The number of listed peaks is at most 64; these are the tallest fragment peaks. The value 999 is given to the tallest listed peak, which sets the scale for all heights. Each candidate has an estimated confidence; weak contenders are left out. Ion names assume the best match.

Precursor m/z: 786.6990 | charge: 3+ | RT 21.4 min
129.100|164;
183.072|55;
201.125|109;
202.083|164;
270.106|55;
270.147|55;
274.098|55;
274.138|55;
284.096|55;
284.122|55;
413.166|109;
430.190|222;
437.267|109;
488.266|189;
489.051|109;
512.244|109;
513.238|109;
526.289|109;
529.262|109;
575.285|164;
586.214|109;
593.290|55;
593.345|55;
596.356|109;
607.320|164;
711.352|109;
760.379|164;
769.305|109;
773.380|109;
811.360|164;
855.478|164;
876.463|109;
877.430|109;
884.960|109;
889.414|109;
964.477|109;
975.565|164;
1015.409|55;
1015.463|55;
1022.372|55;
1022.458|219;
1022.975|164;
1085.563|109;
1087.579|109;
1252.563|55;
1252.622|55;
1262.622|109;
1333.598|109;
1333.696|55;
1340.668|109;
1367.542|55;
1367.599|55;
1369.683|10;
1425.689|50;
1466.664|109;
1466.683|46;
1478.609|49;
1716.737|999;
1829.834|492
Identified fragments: 575.285 = y(5)+, 889.414 = y(8)+ +GEQ, 1333.598 = y(12)+, 1716.737 = y(16)+, 1829.834 = y(17)+ +L, 1022.458 = y(19)++ +DV, 202.083 = b(2)+ +SN, 430.190 = b(4)+ +LD, 529.262 = b(5)+ +V, 129.100 = y(1)-H2O+, 413.166 = b(4)-NH3+, 512.244 = b(5)-NH3+, 270.106 = PDG internal
ID: SNLDVLPDGNSDELGEQHSFGK
P(correct): 0.90
Modifications: none; Formula: C99H152N28O39; Calculated monoisotopic mass: 2357.0771 Da; Backbone bonds with an ion: 8 of 21; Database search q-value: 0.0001; Observed mass: 2357.075 Da

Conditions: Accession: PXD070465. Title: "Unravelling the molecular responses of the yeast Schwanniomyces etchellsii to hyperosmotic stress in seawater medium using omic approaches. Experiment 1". The sample: organism: Schwanniomyces etchellsii; strain: CECT 11406; material: yeast cells. The protease used was trypsin. Source instrument: TripleTOF 6600+.